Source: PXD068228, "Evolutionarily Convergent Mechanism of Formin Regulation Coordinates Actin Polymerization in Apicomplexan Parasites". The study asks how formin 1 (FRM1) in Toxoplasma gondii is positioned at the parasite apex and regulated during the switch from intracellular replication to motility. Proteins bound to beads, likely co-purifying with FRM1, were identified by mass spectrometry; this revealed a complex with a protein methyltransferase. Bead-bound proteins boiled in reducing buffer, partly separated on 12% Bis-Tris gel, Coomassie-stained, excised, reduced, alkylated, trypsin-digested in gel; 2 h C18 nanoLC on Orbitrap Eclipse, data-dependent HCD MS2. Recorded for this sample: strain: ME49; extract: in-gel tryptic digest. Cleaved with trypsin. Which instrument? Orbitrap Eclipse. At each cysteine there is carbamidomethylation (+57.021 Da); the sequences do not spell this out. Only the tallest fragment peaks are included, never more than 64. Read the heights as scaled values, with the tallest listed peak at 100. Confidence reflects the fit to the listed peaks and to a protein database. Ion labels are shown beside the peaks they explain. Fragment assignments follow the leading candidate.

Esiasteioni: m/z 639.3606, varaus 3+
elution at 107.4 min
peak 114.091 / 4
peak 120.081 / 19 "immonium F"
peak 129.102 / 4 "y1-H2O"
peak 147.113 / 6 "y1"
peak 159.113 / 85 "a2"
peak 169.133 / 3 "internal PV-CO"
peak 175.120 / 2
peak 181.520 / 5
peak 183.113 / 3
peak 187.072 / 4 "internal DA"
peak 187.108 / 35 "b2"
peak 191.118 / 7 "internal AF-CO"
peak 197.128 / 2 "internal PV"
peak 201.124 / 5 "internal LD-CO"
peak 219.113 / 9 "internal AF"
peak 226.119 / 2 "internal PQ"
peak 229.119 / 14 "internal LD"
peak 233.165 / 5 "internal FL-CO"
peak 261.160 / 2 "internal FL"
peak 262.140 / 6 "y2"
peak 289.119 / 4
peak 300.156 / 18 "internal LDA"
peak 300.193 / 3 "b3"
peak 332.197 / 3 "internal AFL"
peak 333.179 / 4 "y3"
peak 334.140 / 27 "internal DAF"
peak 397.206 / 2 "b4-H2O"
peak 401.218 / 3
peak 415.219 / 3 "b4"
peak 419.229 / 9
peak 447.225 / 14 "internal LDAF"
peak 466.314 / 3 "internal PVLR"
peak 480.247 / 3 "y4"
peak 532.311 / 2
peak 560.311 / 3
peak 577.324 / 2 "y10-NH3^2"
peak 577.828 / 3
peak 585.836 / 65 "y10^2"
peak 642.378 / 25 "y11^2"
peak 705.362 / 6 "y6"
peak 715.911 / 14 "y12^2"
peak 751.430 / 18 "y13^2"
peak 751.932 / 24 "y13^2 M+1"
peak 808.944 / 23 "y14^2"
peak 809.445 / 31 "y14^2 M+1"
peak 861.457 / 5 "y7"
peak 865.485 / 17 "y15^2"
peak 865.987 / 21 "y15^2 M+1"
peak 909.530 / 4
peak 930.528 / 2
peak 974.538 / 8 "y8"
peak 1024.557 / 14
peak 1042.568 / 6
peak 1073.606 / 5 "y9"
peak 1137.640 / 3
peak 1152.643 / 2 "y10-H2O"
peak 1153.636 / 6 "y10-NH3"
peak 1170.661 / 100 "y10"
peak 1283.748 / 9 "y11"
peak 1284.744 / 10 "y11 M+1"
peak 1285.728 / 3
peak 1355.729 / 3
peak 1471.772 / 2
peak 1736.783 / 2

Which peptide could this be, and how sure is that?
1) SVLDAFLPVLRPQFADK	almost certain

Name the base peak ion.
m/z 1170.661 = y10; the last 10 residues (PVLRPQFADK), charge 1+.

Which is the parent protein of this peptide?
N-acyl-phosphatidylethanolamine-hydrolyzing phospholipase D family protein (TGME49_320490, A0A125YX08), residues 433 to 449.

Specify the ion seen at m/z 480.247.
For m/z 480.247, the assignment is y4: the last 4 residues (FADK), charge 1+.